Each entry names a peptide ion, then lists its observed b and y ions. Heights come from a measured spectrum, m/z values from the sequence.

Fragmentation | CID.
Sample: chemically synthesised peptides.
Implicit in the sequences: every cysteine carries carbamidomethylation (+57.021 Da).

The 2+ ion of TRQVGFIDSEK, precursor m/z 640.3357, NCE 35
258.156 9 b2
271.656 1 b5(2+)
276.155 4 y2
296.153 1 y5(2+)
345.190 4 b6(2+)
363.187 50 y3
386.215 4 b3
398.198 2 y7(2+)
459.246 3 b8(2+)
478.214 23 y4
485.283 15 b4
542.305 6 b5
567.283 8 b10(2+)
589.812 5 y10(2+)
591.298 21 y5
689.373 20 b6
738.367 6 y6
795.388 21 y7
802.457 37 b7
894.457 8 y8
917.484 100 b8
1004.516 16 b9
1022.515 9 y9
1133.559 51 b10

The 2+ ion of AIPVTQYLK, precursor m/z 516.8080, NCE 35
147.113 1 y1
185.128 3 b2
260.197 1 y2
276.163 1 y4(2+)
282.181 1 b3
376.221 1 y6(2+)
381.250 1 b4
423.260 1 y3
424.747 100 y7(2+)
481.289 1 y8(2+)
482.297 1 b5
551.319 1 y4
610.356 1 b6
652.366 1 y5
751.435 1 y6
773.419 1 b7
848.488 16 y7
886.503 1 b8
961.572 1 y8

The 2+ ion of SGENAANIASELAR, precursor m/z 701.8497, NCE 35
246.156 8 y2
274.103 2 b3
359.240 11 y3
380.222 1 y7(2+)
388.146 4 b4
437.243 1 y8(2+)
459.183 15 b5
472.762 1 y9(2+)
488.283 13 y4
508.280 1 y10(2+)
530.221 11 b6
565.302 4 y11(2+)
575.315 46 y5
629.823 3 y12(2+)
644.263 5 b7
646.352 100 y6
658.334 1 y13(2+)
757.348 26 b8
759.436 31 y7
828.385 13 b9
873.479 56 y8
915.417 4 b10
944.516 64 y9
1015.553 15 y10
1044.459 5 b11
1129.596 8 y11
1157.543 7 b12
1228.580 7 b13
1258.639 1 y12
1315.660 1 y13

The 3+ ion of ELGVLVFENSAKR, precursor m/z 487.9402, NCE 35
152.111 1 y2(2+)
175.119 1 y1
187.629 1 y3(2+)
231.145 1 y4(2+)
243.134 1 b2
288.167 1 y5(2+)
300.155 1 b3
303.214 1 y2
374.251 1 y3
399.224 1 b4
426.222 26 y7(2+)
461.283 1 y4
475.756 13 y8(2+)
512.308 1 b5
532.298 100 y9(2+)
575.326 1 y5
581.833 1 y10(2+)
610.343 5 y11(2+)
644.351 1 b12(2+)
666.885 1 y12(2+)
704.369 1 y6
758.445 1 b7
851.437 1 y7
887.487 1 b8
950.505 1 y8
1088.562 1 b10
1332.763 1 y12

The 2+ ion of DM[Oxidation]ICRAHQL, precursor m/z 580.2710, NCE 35
260.160 7 y2
263.070 5 b2
346.646 1 b5(2+)
376.154 2 b3
382.165 1 b6(2+)
397.219 7 y3
449.240 4 y7(2+)
450.694 14 b7(2+)
468.257 2 y4
514.724 100 b8(2+)
522.758 21 y8(2+)
536.184 1 b4
624.358 4 y5
692.285 3 b5
763.323 10 b6
784.388 9 y6
897.472 6 y7
900.381 33 b7
1028.440 1 b8

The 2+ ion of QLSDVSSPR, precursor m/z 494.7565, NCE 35
175.119 2 y1
242.150 9 b2
272.172 16 y2
273.156 2 y5(2+)
329.182 2 b3
330.669 1 y6(2+)
359.204 33 y3
374.185 5 y7(2+)
444.209 4 b4
446.236 100 y4
543.277 4 b5
545.304 20 y5
630.309 1 b6
660.331 8 y6
717.341 1 b7
747.363 34 y7
814.394 1 b8
860.447 1 y8

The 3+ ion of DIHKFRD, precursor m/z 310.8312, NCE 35
134.045 1 y1
219.111 1 y3(2+)
229.118 3 b2
283.158 11 y4(2+)
290.146 4 y2
321.174 1 b5(2+)
351.688 100 y5(2+)
366.177 2 b3
399.224 2 b6(2+)
408.230 11 y6(2+)
437.214 7 y3
494.272 1 b4
565.309 2 y4

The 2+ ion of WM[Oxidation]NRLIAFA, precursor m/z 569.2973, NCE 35
237.123 31 y2
302.637 1 b4(2+)
308.160 13 y3
334.122 4 b2
359.179 1 b5(2+)
402.740 2 y7(2+)
415.721 2 b6(2+)
421.245 3 y4
448.165 1 b3
451.239 24 b7(2+)
476.258 1 y8(2+)
524.773 100 b8(2+)
534.329 2 y5
604.266 3 b4
690.430 2 y6
717.350 9 b5
804.473 12 y7
830.434 56 b6
901.471 59 b7
951.508 2 y8
1048.540 1 b8

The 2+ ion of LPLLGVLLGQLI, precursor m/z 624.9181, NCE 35
211.144 4 b2
245.186 14 y2
324.228 12 b3
373.245 3 y3
430.266 18 y4
437.312 16 b4
494.334 100 b5
543.350 16 y5
593.402 41 b6
656.434 35 y6
706.486 18 b7
755.503 4 y7
812.524 12 y8
819.570 35 b8
876.592 3 b9
925.608 7 y9
1004.650 71 b10
1038.692 2 y10
1117.734 19 b11

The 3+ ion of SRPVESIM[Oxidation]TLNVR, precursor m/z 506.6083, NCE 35
171.100 1 b3(2+)
175.119 12 y1
244.140 8 b2
251.161 3 y4(2+)
274.187 11 y2
285.156 4 b5(2+)
301.685 7 y5(2+)
328.672 9 b6(2+)
341.193 4 b3
375.202 57 y6(2+)
385.214 48 b7(2+)
388.230 42 y3
431.744 11 y7(2+)
440.262 11 b4
458.731 100 b8(2+)
475.260 19 y8(2+)
501.314 31 y4
509.255 1 b9(2+)
565.797 34 b10(2+)
569.304 19 b5
589.316 3 y10(2+)
602.362 73 y5
622.819 21 b11(2+)
637.842 39 y11(2+)
656.336 46 b6
672.353 13 b12(2+)
749.397 70 y6
769.420 45 b7
862.482 1 y7
916.456 4 b8
949.514 1 y8
1017.503 1 b9
1244.630 1 b11

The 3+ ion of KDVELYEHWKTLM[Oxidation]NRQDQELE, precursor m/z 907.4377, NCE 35
261.145 3 y2
293.166 1 b5(2+)
343.198 4 b3
390.187 1 y3
439.219 2 b7(2+)
459.220 1 y7(2+)
472.240 6 b4
507.748 4 b8(2+)
516.241 3 y8(2+)
518.246 10 y4
585.324 10 b5
600.788 5 b9(2+)
633.273 3 y5
646.301 2 y10(2+)
664.835 21 b10(2+)
715.359 12 b11(2+)
748.388 11 b6
760.872 19 y12(2+)
761.331 10 y6
771.901 22 b12(2+)
845.419 16 b13(2+)
853.912 28 y13(2+)
877.430 12 b7
917.432 4 y7
922.441 13 y14(2+)
980.491 13 b15(2+)
986.963 18 y15(2+)
1014.489 25 b8
1031.475 16 y8
1044.520 15 b16(2+)
1068.494 39 y16(2+)
1102.034 100 b17(2+)
1125.036 48 y17(2+)
1166.063 23 b18(2+)
1178.511 11 y9
1189.558 17 y18(2+)
1200.568 14 b9
1230.584 57 b19(2+)
1239.092 51 y19(2+)
1287.126 25 b20(2+)
1291.595 4 y10
1296.605 79 y20(2+)
1328.663 9 b10
1392.642 15 y11
1520.737 3 y12
1542.795 1 b12
1689.830 1 b13
1706.817 1 y13

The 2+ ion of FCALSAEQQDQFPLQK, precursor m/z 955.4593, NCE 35
275.171 1 y2
308.106 3 b2
379.143 11 b3
388.255 3 y3
485.308 100 y4
492.228 8 b4
502.264 1 y8(2+)
566.293 1 y9(2+)
579.260 4 b5
632.377 40 y5
650.297 7 b6
666.333 1 y11(2+)
760.435 14 y6
766.391 3 y13(2+)
779.339 10 b7
875.462 29 y7
907.398 12 b8
1003.521 22 y8
1035.456 13 b9
1131.579 28 y9
1150.483 14 b10
1260.622 43 y10
1278.542 24 b11
1331.659 26 y11
1418.691 46 y12
1425.610 79 b12
1522.663 1 b13
1531.775 8 y13
1602.812 6 y14
1635.747 7 b14
1763.806 9 b15

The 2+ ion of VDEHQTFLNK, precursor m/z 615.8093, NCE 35
215.103 7 b2
261.156 77 y2
305.135 1 b5(2+)
311.682 1 y5(2+)
344.145 5 b3
374.240 34 y3
375.711 9 y6(2+)
429.193 1 b7(2+)
481.204 35 b4
485.735 80 b8(2+)
521.308 43 y4
542.757 3 b9(2+)
566.275 59 y9(2+)
609.263 2 b5
622.356 77 y5
710.310 46 b6
750.414 100 y6
857.379 41 b7
887.473 44 y7
970.463 89 b8
1016.516 15 y8
1084.506 43 b9
1131.543 4 y9

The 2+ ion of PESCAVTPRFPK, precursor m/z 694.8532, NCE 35
227.103 8 b2
244.166 5 y2
314.135 12 b3
373.221 5 y6(2+)
391.234 8 y3
458.274 2 y8(2+)
474.165 6 b4
499.740 2 b9(2+)
538.289 6 y9(2+)
545.202 12 b5
547.335 7 y4
573.274 8 b10(2+)
581.805 58 y10(2+)
621.800 6 b11(2+)
644.271 100 b6
644.388 100 y5
646.327 15 y11(2+)
745.319 95 b7
745.436 95 y6
842.371 1 b8
844.504 42 y7
915.541 26 y8
998.472 6 b9
1075.572 11 y9
1145.541 18 b10
1162.604 25 y10
1242.594 2 b11
1291.646 2 y11